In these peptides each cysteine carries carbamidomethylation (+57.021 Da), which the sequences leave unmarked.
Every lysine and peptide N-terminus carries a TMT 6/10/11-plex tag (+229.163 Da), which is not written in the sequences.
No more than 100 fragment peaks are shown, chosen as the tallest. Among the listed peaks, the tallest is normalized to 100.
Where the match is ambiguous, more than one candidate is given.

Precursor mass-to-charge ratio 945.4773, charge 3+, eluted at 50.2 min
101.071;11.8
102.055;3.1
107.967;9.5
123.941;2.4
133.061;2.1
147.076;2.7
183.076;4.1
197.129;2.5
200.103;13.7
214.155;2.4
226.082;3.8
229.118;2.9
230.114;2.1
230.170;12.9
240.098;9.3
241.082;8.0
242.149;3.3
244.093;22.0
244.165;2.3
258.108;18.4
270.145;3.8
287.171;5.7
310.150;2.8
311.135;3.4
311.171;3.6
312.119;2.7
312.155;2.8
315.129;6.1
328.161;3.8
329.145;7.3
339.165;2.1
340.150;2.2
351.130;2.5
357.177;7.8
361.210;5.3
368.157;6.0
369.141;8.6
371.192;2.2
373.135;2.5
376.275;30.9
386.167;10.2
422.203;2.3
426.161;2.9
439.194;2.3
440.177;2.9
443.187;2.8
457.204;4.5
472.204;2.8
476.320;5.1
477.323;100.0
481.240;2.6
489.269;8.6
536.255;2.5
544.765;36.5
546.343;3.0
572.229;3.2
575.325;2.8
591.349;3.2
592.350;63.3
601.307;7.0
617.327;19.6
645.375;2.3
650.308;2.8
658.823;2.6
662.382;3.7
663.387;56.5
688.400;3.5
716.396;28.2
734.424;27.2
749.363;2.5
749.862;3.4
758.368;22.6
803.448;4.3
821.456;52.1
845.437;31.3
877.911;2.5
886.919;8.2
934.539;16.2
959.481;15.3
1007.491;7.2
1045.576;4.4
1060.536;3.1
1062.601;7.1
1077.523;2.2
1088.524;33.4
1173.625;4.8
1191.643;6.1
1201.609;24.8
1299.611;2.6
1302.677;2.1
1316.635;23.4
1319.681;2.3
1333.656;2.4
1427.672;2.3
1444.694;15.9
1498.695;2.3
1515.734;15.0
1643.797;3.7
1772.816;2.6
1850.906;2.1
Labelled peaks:
376.275 y1
477.323 y2
592.350 y3
663.387 y4
734.424 y5
821.456 y6
934.539 y7
1062.601 y8
1191.643 y9
361.210 b1
489.269 b2
617.327 b3
716.396 b4
845.437 b5
959.481 b6
1088.524 b7
1201.609 b8
1316.635 b9
1444.694 b10
1515.734 b11
1643.797 b12
1772.816 b13
575.325 y3-NH3
645.375 y4-H2O
803.448 y6-H2O
1045.576 y8-NH3
1173.625 y9-H2O
1302.677 y10-NH3
1299.611 b9-NH3
1427.672 b10-NH3
1498.695 b11-NH3
688.400 a4
1060.536 a7
200.103 int QA
214.155 int QL-CO
226.082 int EN-H2O
229.118 int VE
230.114 int SAA
240.098 int QE-H2O
242.149 int QL
244.093 int EN
258.108 int QE
311.135 int AQE-H2O
315.129 int DQA
328.161 int QAQ
329.145 int AQE
339.165 int QVE-H2O
357.177 int QVE
368.157 int QEQ-H2O
371.192 int EQL
373.135 int ENE
386.167 int QEQ
443.187 int DQAQ
457.204 int QAQE
472.204 int VENE
101.071 imm Q
102.055 imm E
230.170 tag ion
Likeliest peptide: MQQVENELDQAQEQLSAAN(deam)TK, 99%
Formula: C112[13C]8H198N30[15N]2O44S
Calculated mass: 2833.4169 Da
Precursor mass error: -2.4 ppm
Matched intensity: 79%
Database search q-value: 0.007
From protein: Tropomyosin (A4URH3)
Location: 50-70
Observed mass: 2833.410 Da

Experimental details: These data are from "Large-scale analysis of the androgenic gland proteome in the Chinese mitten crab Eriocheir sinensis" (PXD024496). This one is from Eriocheir sinensis. Sample details: material: androgenic gland. Protein cleavage by trypsin. Instrument: Q Exactive HF; fragmentation: HCD.